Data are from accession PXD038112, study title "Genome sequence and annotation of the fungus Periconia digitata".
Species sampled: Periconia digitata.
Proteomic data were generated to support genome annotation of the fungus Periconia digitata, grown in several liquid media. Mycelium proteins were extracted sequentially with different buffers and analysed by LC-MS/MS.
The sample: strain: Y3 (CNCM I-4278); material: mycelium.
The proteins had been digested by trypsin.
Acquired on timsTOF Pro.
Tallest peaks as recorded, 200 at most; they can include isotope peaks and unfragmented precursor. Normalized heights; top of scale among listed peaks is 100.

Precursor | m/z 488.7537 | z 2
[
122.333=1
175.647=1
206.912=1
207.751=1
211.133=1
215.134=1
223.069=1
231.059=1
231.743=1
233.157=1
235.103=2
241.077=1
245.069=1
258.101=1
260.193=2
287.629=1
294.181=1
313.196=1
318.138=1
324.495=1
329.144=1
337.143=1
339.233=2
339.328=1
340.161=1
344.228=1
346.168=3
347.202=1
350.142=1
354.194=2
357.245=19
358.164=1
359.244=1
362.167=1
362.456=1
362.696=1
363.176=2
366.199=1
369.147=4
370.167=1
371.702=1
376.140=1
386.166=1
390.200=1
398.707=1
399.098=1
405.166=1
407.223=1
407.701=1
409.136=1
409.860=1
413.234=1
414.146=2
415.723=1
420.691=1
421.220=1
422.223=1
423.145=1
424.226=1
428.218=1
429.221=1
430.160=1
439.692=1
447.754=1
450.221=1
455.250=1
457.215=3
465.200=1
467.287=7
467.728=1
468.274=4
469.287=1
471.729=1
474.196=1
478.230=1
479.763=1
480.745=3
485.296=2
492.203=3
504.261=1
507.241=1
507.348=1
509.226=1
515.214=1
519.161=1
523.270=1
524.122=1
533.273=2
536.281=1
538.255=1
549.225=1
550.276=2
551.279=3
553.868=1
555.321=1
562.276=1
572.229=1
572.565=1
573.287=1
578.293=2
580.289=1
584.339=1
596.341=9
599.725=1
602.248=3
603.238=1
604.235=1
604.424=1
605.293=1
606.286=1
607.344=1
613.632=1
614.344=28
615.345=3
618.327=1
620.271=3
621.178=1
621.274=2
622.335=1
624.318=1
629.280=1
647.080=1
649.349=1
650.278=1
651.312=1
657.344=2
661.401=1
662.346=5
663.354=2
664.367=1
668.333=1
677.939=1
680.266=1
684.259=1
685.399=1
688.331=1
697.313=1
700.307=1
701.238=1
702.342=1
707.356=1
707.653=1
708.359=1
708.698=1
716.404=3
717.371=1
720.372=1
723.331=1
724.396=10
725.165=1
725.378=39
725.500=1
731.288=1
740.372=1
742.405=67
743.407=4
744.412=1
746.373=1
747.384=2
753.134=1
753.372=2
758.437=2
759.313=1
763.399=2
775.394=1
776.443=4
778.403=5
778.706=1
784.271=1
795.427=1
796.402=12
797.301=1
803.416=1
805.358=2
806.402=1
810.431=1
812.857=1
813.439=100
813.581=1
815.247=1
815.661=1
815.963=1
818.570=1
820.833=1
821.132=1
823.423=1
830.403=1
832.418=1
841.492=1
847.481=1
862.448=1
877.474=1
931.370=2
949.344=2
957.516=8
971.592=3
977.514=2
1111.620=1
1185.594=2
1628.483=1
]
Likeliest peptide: YAQEQPLK - near certain, 99%
Mods: none; Molecular formula: C44H69N11O14; Theoretical neutral mass: 975.5025 Da; Error: -9.9 ppm; Explained intensity: 63%; Bond coverage: 7 of 7; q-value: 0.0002; Protein: Adenosylhomocysteinase (PDIGIT_LOCUS579, A0A9W4XDB4); Residues: 92-99; Taxon: Periconia digitata; Measured neutral mass: 975.493 Da
Labelled peaks: y2+ +LK = 260.193 | y3+ +P = 357.245 | y4+ +Q = 485.296 | y5+ +E = 614.344 | y6+ +Q = 742.405 | y6++ = 371.702 | y7+ +A = 813.439 | y7++ = 407.223 | b2+ +YA = 235.103 | b4+ +QE = 492.203 | b7+ +QPL = 830.403 | y3-H2O+ = 339.233 | y4-NH3+ = 468.274 | y5-H2O+ = 596.341 | y6-H2O+ = 724.396 | y6-NH3+ = 725.378 | y6-H2O++ = 362.696 | y7-H2O+ = 795.427 | y7-NH3+ = 796.402 | y7-NH3++ = 398.707 | b4-H2O+ = 474.196 | b5-H2O+ = 602.248 | b5-NH3+ = 603.238 | int AQE = 329.144 | int QEQ = 386.166 | y5+ isotope = 615.345 | y6+ isotope = 743.407 | y6+ 2nd isotope = 744.412